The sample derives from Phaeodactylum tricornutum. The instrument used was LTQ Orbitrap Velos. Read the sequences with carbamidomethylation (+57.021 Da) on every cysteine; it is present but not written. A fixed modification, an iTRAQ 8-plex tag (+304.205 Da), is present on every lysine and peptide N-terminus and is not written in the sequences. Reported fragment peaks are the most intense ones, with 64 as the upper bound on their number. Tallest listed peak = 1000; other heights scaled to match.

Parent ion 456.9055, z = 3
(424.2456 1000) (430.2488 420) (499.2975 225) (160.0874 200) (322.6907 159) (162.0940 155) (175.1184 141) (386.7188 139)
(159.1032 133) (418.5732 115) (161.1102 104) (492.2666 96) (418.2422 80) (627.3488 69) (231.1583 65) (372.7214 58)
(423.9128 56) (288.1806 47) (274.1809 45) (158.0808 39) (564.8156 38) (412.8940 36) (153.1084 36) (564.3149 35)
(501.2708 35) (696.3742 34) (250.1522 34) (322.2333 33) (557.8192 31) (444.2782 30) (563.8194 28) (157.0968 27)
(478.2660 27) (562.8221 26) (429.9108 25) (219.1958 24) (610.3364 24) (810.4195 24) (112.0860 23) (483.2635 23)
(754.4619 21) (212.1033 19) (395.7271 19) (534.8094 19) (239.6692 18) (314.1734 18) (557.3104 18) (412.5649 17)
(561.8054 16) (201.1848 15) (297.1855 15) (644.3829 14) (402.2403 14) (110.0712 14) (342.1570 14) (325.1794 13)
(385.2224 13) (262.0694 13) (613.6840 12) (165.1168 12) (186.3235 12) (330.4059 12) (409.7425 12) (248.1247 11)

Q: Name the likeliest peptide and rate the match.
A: RNS[+79.9663]QPNLR (0.99)

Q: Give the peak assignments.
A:
- imm. R-NH3, 112.0860
- y1+, 175.1184
- internal PN, 212.1033
- b1++, 231.1583
- y4++, 250.1522
- b2++, 288.1806
- y5++, 314.1734
- b3-H3PO4++, 322.6907
- internal PNL, 325.1794
- y3-NH3+, 385.2224
- b4-H3PO4++, 386.7188
- y3+, 402.2403
- precursor-H3PO4+++, 424.2456
- b6-H3PO4++, 492.2666
- y4+, 499.2975
- y5-NH3+, 610.3364
- y5+, 627.3488
- b3-H3PO4+, 644.3829
- y6-H3PO4+, 696.3742
- y7-H3PO4+, 810.4195